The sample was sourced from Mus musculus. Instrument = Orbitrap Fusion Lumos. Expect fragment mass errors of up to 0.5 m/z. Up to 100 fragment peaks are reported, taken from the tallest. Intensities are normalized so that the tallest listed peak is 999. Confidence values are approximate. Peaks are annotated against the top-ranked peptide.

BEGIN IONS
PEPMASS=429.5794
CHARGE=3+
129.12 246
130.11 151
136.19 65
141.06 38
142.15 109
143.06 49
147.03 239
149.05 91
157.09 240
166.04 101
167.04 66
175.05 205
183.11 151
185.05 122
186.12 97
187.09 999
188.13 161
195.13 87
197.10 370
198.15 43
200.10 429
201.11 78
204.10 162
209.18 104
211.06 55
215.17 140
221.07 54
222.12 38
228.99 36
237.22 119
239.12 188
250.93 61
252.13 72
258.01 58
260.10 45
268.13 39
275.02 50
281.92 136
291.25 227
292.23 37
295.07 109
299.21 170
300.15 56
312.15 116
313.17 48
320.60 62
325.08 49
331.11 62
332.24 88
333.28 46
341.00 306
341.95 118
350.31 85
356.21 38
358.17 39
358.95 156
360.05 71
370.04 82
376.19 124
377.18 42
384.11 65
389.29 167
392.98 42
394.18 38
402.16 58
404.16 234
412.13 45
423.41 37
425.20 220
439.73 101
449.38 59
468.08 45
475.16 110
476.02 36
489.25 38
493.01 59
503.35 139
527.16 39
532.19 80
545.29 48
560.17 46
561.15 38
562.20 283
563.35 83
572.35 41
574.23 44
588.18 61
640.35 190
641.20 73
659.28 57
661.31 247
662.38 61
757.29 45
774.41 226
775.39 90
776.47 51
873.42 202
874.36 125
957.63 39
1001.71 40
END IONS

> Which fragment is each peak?
  147.03 y1+ +K
  204.10 y2+ +G
  291.25 y3+ +S
  404.16 y4+ +L
  503.35 y5+ +V
  640.35 y6+ +H
  389.29 y7++ +H
  439.73 y8++ +T
  532.19 y10++ +AI
  129.12 y1-H2O+
  187.09 y2-NH3+
  197.10 a2+
  268.13 a3+
  641.20 y6+ M+1

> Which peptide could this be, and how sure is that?
[Ammonia-loss]-QLAITHHVLSGK
Chance of being right: 99%

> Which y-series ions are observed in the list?
y1, y2, y3, y4, y5, y6, y7, y8 and y10.

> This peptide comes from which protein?
UPF0696 protein C11orf68 homolog (Bles03, Q8VD62), residues 164 to 175.

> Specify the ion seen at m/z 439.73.
Peak m/z 439.73 -> y8++: the last 8 residues (THHVLSGK), charge 2+.

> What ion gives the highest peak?
m/z 187.09 is due to y2-NH3+, that is, the last 2 residues (GK), charge 1+ after loss of ammonia.